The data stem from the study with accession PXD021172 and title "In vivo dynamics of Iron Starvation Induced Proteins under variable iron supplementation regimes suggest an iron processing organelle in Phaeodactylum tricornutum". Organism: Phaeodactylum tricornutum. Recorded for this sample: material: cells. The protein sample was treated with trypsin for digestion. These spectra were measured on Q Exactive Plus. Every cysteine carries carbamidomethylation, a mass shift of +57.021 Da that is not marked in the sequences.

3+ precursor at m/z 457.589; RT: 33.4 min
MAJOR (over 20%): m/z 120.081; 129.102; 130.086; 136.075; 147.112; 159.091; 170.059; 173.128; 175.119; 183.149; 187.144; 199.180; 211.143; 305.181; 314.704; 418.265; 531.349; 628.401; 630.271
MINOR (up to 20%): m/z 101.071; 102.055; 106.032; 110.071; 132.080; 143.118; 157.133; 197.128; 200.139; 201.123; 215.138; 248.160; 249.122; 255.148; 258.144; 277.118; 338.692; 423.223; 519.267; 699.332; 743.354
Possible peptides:
1. AKEEGDLPLIGTK, 99%
Chemical formula: C60H103N15O21
Theoretical neutral mass: 1369.7453 Da
Matched intensity: 47%
Backbone bonds with an ion: 8 of 12
Taxon: Phaeodactylum tricornutum
Order not shown by the fragments: A1-K2, E3-D6
Annotation:
129.102: y1-H2O
147.112: y1
628.401: y6
418.265: y4
305.181: y3
630.271: b6
314.704: y6++
130.086: y1-NH3
531.349: y5
102.055: Imm-E
200.139: b2
201.123: y4-NH3++
249.122: b5-H2O++
248.160: y2
743.354: b7